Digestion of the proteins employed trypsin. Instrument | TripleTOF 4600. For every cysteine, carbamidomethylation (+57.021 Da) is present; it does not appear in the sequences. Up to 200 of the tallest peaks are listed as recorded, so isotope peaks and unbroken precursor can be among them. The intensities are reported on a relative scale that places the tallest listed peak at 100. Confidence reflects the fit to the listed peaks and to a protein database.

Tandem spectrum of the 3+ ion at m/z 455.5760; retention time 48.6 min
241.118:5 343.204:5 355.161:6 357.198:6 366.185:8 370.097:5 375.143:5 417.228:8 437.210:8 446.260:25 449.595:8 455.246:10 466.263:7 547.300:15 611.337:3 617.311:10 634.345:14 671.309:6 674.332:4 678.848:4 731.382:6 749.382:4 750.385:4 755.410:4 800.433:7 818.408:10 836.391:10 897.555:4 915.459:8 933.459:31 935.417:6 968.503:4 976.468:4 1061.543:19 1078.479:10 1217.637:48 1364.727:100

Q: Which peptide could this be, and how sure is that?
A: FGVKPSDSTGELK
P(correct): 0.99

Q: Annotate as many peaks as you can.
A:
y4 446.26
y5 547.30
y6 634.35
y7 749.38
y8 836.39
y9 933.46
y10 1061.54
y12 1217.64
b7 731.38
b7²⁺ 366.19
b8 818.41
b10 976.47
y6-NH3 617.31
y9-H2O 915.46